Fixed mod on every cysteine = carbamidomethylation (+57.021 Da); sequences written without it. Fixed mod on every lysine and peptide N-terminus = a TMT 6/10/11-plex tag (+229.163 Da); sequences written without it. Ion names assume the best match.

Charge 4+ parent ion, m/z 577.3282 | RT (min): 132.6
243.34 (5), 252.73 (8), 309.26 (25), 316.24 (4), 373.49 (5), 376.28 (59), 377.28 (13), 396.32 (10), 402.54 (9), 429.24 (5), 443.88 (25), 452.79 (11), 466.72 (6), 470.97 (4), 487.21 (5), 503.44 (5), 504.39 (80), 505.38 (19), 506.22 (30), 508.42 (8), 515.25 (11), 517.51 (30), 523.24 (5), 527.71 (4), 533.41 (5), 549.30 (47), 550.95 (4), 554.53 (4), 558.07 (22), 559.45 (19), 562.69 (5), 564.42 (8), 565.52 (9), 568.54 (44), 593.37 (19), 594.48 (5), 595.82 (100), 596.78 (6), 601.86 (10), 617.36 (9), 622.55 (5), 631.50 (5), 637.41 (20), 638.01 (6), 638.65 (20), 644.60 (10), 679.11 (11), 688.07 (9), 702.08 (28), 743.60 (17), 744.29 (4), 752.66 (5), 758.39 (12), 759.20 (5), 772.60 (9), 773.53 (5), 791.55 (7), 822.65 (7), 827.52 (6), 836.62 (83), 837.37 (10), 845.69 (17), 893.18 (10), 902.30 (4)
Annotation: 376.28 is y1 +K | 504.39 is y2 +Q | 252.73 is y2(2+) | 617.36 is y3 +L | 309.26 is y3(2+) | 637.41 is y9(2+) | 702.08 is y10(2+) +E | 758.39 is y11(2+) +L | 593.37 is b3 +SIY | 791.55 is b5 +PT | 631.50 is b9(2+) | 688.07 is b10(2+) +I | 752.66 is b11(2+) +E | 845.69 is b13(2+) +GE | 679.11 is b10-H2O(2+) | 743.60 is b11-H2O(2+) | 836.62 is b13-H2O(2+) | 893.18 is b14-H2O(2+) | 377.28 is y1 isotope | 505.38 is y2 isotope | 594.48 is b3 isotope
Possible peptides:
- SIYPTLEIDIEGELQK - 99%
Mods: only the fixed ones | Formula: C99[13C]8H174N20[15N]2O33 | Calculated mass: 2305.2823 Da | Mass error: +0.6 ppm | Bonds covered: 10 of 15 | Protein's organism: Homo sapiens | Observed mass: 2305.284 Da | Order not fixed by the main ion series: S1-Y3, P4-T5, I8-D9, G12-E13

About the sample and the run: This sample is of Homo sapiens origin. Sample conditions: fraction: 5. The protein sample was treated with trypsin for digestion. Acquired on Orbitrap Fusion Lumos with CID. Expect fragment mass errors of up to 0.5 m/z.